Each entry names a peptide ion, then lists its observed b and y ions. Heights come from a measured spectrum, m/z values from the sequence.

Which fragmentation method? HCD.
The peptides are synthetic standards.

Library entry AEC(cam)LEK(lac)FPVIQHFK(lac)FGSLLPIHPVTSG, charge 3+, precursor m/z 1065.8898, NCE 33
201.087 43 = b_2,
264.119 32 = y_3,
460.240 100 = y_5,
474.202 4 = b_4,
597.299 48 = y_6,
603.244 5 = b_5,
807.436 78 = y_8,
904.988 6 = y_16^2,
920.520 19 = y_9,
1025.560 5 = y_18^2,
1120.636 7 = y_11,
1123.620 31 = y_20^2,
1177.658 28 = y_12,
1197.154 16 = y_21^2,
1297.213 13 = y_22^2,
1324.726 28 = y_13,
1361.734 10 = y_23^2,
1524.842 21 = y_14,
1671.911 21 = y_15,
1808.969 13 = y_16,
1937.028 8 = y_17

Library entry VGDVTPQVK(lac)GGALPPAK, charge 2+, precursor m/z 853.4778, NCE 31
147.113 9 = y_1,
157.097 11 = b_2,
218.150 1 = y_2,
272.124 48 = b_3,
315.203 9 = y_3,
371.193 6 = b_4,
412.255 100 = y_4,
472.240 18 = b_5,
525.340 1 = y_5,
591.312 2 = b_12^2,
596.377 1 = y_6,
617.861 41 = y_12^2,
653.398 1 = y_7,
668.385 10 = y_13^2,
696.380 1 = b_14^2,
697.352 9 = b_7,
796.420 1 = b_8,
910.536 8 = y_9,
1009.604 12 = y_10,
1137.663 4 = y_11,
1181.616 1 = b_12,
1234.715 43 = y_12,
1335.763 1 = y_13

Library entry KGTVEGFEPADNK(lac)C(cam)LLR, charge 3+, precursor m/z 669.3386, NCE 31
175.119 100 = y_1,
186.124 2 = b_2,
201.147 4 = y_3^2,
258.145 18 = b_5^2,
287.171 12 = b_3,
288.203 30 = y_2,
360.190 7 = b_7^2,
386.240 10 = b_4,
401.287 20 = y_3,
424.711 5 = b_8^2,
473.237 11 = b_9^2,
495.755 5 = y_7^2,
572.304 36 = b_6,
579.800 4 = y_9^2,
719.372 27 = b_7,
723.349 9 = b_13^2,
746.367 2 = y_12^2,
848.415 91 = b_8,
859.906 5 = b_15^2,
945.468 6 = b_9,
1016.505 7 = b_10,
1131.532 4 = b_11,
1158.594 1 = y_9,
1245.575 8 = b_12

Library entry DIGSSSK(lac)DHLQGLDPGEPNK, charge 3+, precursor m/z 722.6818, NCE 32
147.113 11 = y_1,
229.118 44 = b_2,
244.129 2 = y_4^2,
261.156 4 = y_2,
286.140 15 = b_3,
321.166 7 = y_6^2,
358.208 61 = y_3,
373.172 6 = b_4,
374.180 1 = b_7^2,
435.222 1 = y_8^2,
487.251 2 = y_4,
544.273 1 = y_5,
641.325 100 = y_6,
649.305 1 = b_12^2,
652.833 1 = y_12^2,
710.347 2 = y_13^2,
756.352 6 = y_7,
810.405 1 = y_14^2,
853.921 5 = y_15^2,
869.436 5 = y_8,
897.437 13 = y_16^2,
904.919 1 = b_17^2,
926.458 10 = y_9,
940.953 3 = y_17^2,
969.464 42 = y_18^2,
999.438 1 = b_9,
1054.516 6 = y_10,
1167.600 4 = y_11,
1240.580 2 = b_11,
1297.602 28 = b_12,
1304.659 2 = y_12,
1419.686 1 = y_13,
1525.713 1 = b_14

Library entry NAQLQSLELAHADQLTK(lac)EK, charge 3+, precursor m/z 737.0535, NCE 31
147.113 83 = y_1,
186.087 53 = b_2,
289.163 5 = y_4^2,
314.146 100 = b_3,
476.271 25 = y_3,
571.296 21 = y_9^2,
577.319 19 = y_4,
603.317 17 = b_11^2,
606.815 22 = y_10^2,
642.321 19 = b_6,
663.357 38 = y_11^2,
690.403 12 = y_5,
696.349 17 = b_13^2,
727.878 54 = y_12^2,
784.420 1 = y_13^2,
818.462 8 = y_6,
827.936 57 = y_14^2,
867.444 3 = b_16^2,
884.447 23 = b_8,
891.965 35 = y_15^2,
933.489 23 = y_7,
948.507 89 = y_16^2,
967.503 2 = b_17^2,
1004.526 28 = y_8,
1012.537 19 = y_17^2,
1048.055 6 = y_18^2,
1141.585 35 = y_9,
1212.622 33 = y_10,
1325.706 3 = y_11,
1454.749 12 = y_12,
1654.865 2 = y_14

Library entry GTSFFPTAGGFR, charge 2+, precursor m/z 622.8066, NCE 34
159.076 6 = b_2,
175.119 33 = y_1,
322.187 4 = y_2,
353.188 9 = y_7^2,
426.722 3 = y_8^2,
436.230 5 = y_4,
507.267 6 = y_5,
608.315 8 = y_6,
705.368 100 = y_7,
852.436 26 = y_8,
999.505 9 = y_9,
1086.537 7 = y_10

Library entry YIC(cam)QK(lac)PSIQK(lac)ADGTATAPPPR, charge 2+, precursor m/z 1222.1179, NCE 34
175.119 33 = y_1,
369.224 27 = y_3,
466.277 78 = y_4,
867.468 52 = y_9,
1381.707 36 = y_13,
1678.876 100 = y_16

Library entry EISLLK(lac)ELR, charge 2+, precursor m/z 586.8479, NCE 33
175.119 16 = y_1,
243.134 1 = b_2,
288.203 7 = y_2,
330.166 5 = b_3,
443.250 1 = b_4,
556.334 1 = b_5,
617.362 47 = y_4,
730.446 58 = y_5,
756.450 1 = b_6,
930.562 100 = y_7